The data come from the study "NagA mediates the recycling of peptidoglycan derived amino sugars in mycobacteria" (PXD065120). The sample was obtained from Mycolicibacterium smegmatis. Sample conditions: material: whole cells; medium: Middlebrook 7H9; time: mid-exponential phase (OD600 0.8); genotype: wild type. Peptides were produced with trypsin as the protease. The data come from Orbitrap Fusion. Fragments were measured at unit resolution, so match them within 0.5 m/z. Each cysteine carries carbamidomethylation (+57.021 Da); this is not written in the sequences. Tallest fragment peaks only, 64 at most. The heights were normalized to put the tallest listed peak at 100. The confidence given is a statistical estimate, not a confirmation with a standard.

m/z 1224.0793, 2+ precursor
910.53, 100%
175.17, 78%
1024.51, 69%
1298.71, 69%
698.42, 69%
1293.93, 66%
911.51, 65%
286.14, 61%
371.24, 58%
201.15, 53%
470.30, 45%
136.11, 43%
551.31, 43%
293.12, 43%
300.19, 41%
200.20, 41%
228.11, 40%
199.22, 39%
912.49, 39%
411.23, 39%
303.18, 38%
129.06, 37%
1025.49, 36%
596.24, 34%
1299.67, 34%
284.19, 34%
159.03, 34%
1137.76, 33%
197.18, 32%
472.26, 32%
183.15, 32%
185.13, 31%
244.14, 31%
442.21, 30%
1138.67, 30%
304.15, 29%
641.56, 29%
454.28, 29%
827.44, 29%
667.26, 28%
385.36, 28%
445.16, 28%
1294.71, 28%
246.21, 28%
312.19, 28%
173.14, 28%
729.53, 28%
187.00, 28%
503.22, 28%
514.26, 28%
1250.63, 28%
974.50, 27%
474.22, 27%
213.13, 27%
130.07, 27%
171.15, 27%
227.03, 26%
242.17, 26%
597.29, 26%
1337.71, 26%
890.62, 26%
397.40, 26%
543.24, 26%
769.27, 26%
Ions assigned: 175.17 is y1 +R | 246.21 is y2 +A | 551.31 is y5 +AAY | 698.42 is y6 +F | 910.53 is y8 +PD | 1024.51 is y9 +N | 1137.76 is y10 +L | 1250.63 is y11 +L | 1337.71 is y12 +S | 304.15 is b3 +SSE | 596.24 is b5 +YE | 228.11 is y2-H2O | 286.14 is b3-H2O | 667.26 is a6 | 136.11 is Y immonium | 159.03 is W immonium | 911.51 is y8 isotope | 1025.49 is y9 isotope | 1138.67 is y10 isotope
Proposed peptide: SSEYEVWQTSLLNPDFAAYAR - near certain
Modifications: none
Theoretical neutral mass: 2446.1441 Da
Mass error: -0.0 ppm
Cleavages seen: 11 of 20
Organism: Mycolicibacterium smegmatis
Precursor neutral mass: 2446.144 Da